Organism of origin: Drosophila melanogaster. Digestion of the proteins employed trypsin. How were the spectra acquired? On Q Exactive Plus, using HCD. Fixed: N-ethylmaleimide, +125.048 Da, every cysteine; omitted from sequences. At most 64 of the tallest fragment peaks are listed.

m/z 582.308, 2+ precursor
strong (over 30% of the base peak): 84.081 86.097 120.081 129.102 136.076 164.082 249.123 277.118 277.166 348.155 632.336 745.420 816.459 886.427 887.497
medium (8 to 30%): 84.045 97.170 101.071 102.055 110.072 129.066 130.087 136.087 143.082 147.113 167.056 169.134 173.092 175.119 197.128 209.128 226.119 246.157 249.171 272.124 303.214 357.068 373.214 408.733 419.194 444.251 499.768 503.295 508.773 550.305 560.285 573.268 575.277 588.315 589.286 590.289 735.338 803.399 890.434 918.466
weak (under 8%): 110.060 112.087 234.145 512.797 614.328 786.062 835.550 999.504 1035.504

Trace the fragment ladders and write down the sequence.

A neutral mass of 1162.601 Da follows from the precursor at m/z 582.308 with charge 2+.

y ions in order from the C-terminus, measured from water plus a proton (19.018):
y1 147.113: +128.095 = K
y2 303.214: +156.101 = R
y4 503.295: +200.081 = a gap that fits A + E (order open)
y5 632.336: +129.041 = E
y6 745.420: +113.084 = L/I
y7 816.459: +71.039 = A
y8 887.497: +71.038 = A
The gap from the last y ion to the whole peptide (MH+) is 276.11, which corresponds to a gap that fits E + F (order open)

b series, N-terminal residue first, counted from a proton (1.007):
b2 277.118: +276.111 = a gap that fits E + F (order open)
b3 348.155: +71.037 = A
b4 419.194: +71.039 = A

That gives <276.111>AALE<200.081>RK; these steps do not settle the rest. I and L are not distinguished.

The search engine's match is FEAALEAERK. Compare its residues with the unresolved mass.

The gap of 276.111 is FE, calculated 276.111.
The gap of 200.081 is AE, calculated 200.080.
Peptide mass: 1162.598 Da (calculated).

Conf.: 99%
What each peak is: y8 (887.497) | b2 (277.118) | imm(F) (120.081) | a2 (249.123) | imm(L/I) (86.097) | b3 (348.155) | y6 (745.420) | y5 (632.336) | y7 (816.459) | y1-H2O (129.102) | imm(K-NH3) (84.081) | y1 (147.113) | y8^2 (444.251) | y7^2 (408.733) | y9^2 (508.773) | y4 (503.295) | b4 (419.194) | imm(E) (102.055) | y1-NH3 (130.087) | y2 (303.214) | imm(E-H2O) (84.045) | int EAA (272.124) | y9-H2O^2 (499.768) | int AA (143.082) | y6^2 (373.214) | y5-H2O (614.328) | imm(R-NH3) (112.087)